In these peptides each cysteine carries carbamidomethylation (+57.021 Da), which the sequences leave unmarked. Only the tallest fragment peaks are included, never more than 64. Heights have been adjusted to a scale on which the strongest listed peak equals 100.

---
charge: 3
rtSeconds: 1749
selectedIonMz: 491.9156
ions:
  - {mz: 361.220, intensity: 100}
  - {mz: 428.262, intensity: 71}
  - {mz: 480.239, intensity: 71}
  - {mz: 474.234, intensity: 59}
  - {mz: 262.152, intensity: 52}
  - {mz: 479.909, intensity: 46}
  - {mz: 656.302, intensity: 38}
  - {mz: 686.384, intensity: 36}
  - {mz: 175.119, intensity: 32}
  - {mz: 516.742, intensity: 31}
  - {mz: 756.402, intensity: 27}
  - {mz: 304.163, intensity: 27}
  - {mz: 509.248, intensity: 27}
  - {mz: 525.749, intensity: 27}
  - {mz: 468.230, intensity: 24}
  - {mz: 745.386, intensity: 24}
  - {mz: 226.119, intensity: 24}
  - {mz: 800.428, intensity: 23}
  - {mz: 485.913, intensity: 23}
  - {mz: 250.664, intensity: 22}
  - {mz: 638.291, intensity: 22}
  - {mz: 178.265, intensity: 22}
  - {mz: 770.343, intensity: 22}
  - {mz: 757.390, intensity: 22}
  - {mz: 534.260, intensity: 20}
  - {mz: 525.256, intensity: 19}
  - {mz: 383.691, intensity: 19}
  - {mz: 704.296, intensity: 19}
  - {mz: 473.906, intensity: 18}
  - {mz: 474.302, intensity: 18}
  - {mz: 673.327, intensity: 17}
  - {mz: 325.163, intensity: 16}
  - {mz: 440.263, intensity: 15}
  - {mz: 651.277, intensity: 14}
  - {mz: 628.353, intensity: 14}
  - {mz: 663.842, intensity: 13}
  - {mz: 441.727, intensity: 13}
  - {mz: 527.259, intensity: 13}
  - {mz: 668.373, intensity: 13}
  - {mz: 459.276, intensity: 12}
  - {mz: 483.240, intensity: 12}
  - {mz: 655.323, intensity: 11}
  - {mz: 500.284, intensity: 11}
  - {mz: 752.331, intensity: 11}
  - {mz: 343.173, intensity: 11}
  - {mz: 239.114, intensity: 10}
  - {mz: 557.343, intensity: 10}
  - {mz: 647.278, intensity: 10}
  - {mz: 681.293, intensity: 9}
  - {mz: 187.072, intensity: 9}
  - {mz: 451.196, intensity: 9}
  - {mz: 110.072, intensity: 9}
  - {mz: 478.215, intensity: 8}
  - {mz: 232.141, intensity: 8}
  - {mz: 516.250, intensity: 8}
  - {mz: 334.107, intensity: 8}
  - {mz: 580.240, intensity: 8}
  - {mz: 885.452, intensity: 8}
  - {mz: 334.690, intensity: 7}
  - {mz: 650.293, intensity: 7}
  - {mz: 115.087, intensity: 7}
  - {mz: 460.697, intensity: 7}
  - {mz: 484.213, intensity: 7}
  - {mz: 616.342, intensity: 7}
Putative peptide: EGRPSENETLVSR, 99%
PTMs: none; Elemental formula: C59H100N20O24; Precursor mass error: +2.1 ppm; Matched intensity: 36%; Protein's organism: Rhizobium etli
Peak identities:
| m/z | ion |
|---|---|
| 175.119 | y1 |
| 262.152 | y2 |
| 361.220 | y3 |
| 474.302 | y4 |
| 187.072 | b2 |
| 343.173 | b3 |
| 527.259 | b5 |
| 656.302 | b6 |
| 770.343 | b7 |
| 557.343 | y5-H2O |
| 686.384 | y6-H2O |
| 800.428 | y7-H2O |
| 663.842 | y12-H2O++ |
| 325.163 | b3-H2O |
| 509.248 | b5-H2O |
| 638.291 | b6-H2O |
| 752.331 | b7-H2O |
| 485.913 | p-H2O+++ |

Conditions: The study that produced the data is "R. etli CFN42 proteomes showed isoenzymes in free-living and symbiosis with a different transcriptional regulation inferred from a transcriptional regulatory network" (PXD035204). Taxon: Rhizobium etli CFN 42. Sample conditions: strain: CFN42; material: free-living cells; setting: free-living culture; time: 6 h growth; medium: minimal medium with ammonium chloride and succinate. Digestion: trypsin. Run on LTQ, fragmented with HCD.